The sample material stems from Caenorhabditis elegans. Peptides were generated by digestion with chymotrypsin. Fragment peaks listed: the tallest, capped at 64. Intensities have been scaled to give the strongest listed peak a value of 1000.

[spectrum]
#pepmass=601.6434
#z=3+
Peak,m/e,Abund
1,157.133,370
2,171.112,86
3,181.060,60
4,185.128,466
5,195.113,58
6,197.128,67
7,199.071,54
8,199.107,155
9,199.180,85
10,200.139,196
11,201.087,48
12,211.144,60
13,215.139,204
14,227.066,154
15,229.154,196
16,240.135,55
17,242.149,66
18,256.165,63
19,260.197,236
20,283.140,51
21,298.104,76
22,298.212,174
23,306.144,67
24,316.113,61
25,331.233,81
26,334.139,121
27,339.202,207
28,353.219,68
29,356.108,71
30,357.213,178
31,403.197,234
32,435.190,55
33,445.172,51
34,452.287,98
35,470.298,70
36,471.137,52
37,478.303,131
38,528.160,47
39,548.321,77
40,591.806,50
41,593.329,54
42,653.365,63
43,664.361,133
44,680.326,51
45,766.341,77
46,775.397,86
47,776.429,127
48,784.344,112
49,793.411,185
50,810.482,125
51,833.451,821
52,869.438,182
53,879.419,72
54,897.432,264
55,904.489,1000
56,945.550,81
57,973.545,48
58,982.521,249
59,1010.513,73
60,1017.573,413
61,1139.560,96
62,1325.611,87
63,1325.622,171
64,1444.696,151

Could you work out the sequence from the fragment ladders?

Given a precursor m/z of 601.6434 and a charge of 3+, the neutral mass equals 1801.908 Da.

Start at 19.018 (water plus a proton) and follow the y series from the C-terminus:
y2 260.197: +241.179 = tentatively K + L/I, order unknown
y3 331.233: +71.036 = A
y4 478.303: +147.070 = F
y5 593.329: +115.026 = D
y6 664.361: +71.032 = A
y7 793.411: +129.050 = E
Last y ion to MH+: 1009.50 = unidentified residues

b ladder, starting at 1.007 for a proton, read from the N-terminus:
b(n) 227.066: +226.059 = unidentified residues
b(n) 356.108: +129.042 = E
b(n) 471.137: +115.029 = D
b(n) 528.160: +57.023 = G
b(n) 784.344: +256.184 = maybe K + K
b(n) 897.432: +113.088 = L/I
b(n) 1010.513: +113.081 = L/I
b(n) 1139.560: +129.047 = E
b(n) 1325.622: +186.062 = tentatively W, or A + D, or E + G, order unknown

The steps fix <gap 226.059>EDG<gap 256.184>LLEADFA<gap 241.179>, where a mass stands for residues that they leave open. L stands for leucine or isoleucine, which have the same mass.

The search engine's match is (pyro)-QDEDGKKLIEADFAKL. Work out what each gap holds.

(pyro)-QD weighs 226.059, for the gap of 226.059.
KK weighs 256.190, for the gap of 256.184.
KL weighs 241.179, for the gap of 241.179.
The peptide's calculated mass is 1801.910 Da.

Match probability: 0.99
Peak identities:
m/z 199.071: a2
m/z 227.066: b2
m/z 260.197: y2
m/z 298.104: int. EAD-H2O
m/z 316.113: int. EAD
m/z 331.233: y3
m/z 334.139: int. ADF
m/z 356.108: b3
m/z 471.137: b4
m/z 478.303: y4
m/z 528.160: b5
m/z 593.329: y5
m/z 664.361: y6
m/z 766.341: b7-H2O
m/z 775.397: y7-H2O
m/z 784.344: b7
m/z 793.411: y7
m/z 869.438: a8
m/z 879.419: b8-H2O
m/z 897.432: b8
m/z 982.521: a9
m/z 1010.513: b9
m/z 1139.560: b10
m/z 1325.622: b12